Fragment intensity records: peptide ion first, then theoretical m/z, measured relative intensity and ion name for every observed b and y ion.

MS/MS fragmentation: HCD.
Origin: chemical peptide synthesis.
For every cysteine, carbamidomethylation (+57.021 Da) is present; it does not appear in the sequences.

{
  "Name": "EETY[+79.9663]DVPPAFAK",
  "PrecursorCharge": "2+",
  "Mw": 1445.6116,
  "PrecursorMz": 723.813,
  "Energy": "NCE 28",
  "peaks": [[630.361, 100, "y6"], [594.770, 16, "y10²⁺"], [844.456, 13, "y8"], [533.308, 9, "y5"], [729.429, 9, "y7"], [1087.486, 7, "y9"], [147.113, 5, "y1"], [218.150, 5, "y2"], [259.092, 4, "b2"], [365.218, 4, "y3"], [718.197, 4, "b5"], [817.265, 2, "b6"], [1188.534, 2, "y10"]]
}

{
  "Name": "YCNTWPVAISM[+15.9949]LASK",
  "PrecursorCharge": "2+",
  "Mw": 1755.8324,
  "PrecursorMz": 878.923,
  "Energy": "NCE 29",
  "peaks": [[1032.576, 100, "y10"], [324.101, 22, "b2"], [539.192, 14, "b4"], [1218.655, 14, "y11"], [652.333, 12, "y6"], [836.455, 9, "y8"], [765.417, 7, "y7"], [438.144, 6, "b3"], [1433.746, 6, "y13"], [1319.703, 5, "y12"], [725.271, 4, "b5"], [234.145, 3, "y2"], [935.523, 3, "y9"], [305.182, 2, "y3"], [418.266, 2, "y4"], [516.792, 2, "y10²⁺"]]
}

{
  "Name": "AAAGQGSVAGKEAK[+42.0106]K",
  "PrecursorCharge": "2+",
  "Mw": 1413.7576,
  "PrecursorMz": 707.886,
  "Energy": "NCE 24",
  "peaks": [[636.849, 100, "y13²⁺"], [1016.573, 71, "y10"], [601.330, 56, "y12²⁺"], [773.452, 54, "y7"], [702.414, 43, "y6"], [399.199, 23, "b5"], [959.552, 22, "y9"], [147.113, 21, "y1"], [572.820, 21, "y11²⁺"], [672.367, 21, "y14²⁺"], [872.520, 20, "y8"], [1027.517, 19, "b12"], [1268.659, 19, "b14"], [388.255, 17, "y3"], [317.218, 15, "y2"], [634.833, 15, "b14²⁺"], [713.358, 15, "b9"], [642.321, 14, "b8"], [517.298, 13, "y4"], [1098.554, 12, "b13"], [456.220, 7, "b6"], [1201.654, 7, "y12"], [143.081, 5, "b2"], [1144.632, 5, "y11"], [271.140, 4, "b4"], [898.474, 4, "b11"]]
}

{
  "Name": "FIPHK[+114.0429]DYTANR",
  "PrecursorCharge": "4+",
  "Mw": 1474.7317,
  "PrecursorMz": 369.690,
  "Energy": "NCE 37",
  "peaks": [[360.199, 100, "y3"], [289.162, 61, "y2"], [175.119, 60, "y1"], [461.247, 48, "y4"], [624.310, 30, "y5"], [739.337, 24, "y6"], [261.160, 8, "b2"], [981.475, 4, "y7"], [559.771, 3, "y8²⁺"]]
}

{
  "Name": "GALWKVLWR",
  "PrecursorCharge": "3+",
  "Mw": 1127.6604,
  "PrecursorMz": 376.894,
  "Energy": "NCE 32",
  "peaks": [[573.351, 100, "y4"], [701.446, 77, "y5"], [474.282, 54, "y3"], [175.119, 45, "y1"], [361.198, 30, "y2"], [129.066, 20, "b2"], [351.227, 13, "y5²⁺"], [887.525, 9, "y6"], [444.266, 6, "y6²⁺"], [428.229, 3, "b4"], [242.150, 2, "b3"], [655.393, 2, "b6"]]
}

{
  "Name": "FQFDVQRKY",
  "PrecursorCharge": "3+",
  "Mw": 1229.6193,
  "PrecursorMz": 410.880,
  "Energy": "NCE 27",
  "peaks": [[478.253, 100, "y7²⁺"], [347.206, 36, "y5²⁺"], [542.283, 23, "y8²⁺"], [594.336, 23, "y4"], [276.134, 19, "b2"], [404.719, 19, "y6²⁺"], [808.431, 15, "y6"], [693.404, 14, "y5"], [466.277, 10, "y3"], [182.081, 7, "y1"], [297.672, 2, "y4²⁺"], [310.176, 2, "y2"], [538.230, 1, "b4"], [955.500, 1, "y7"]]
}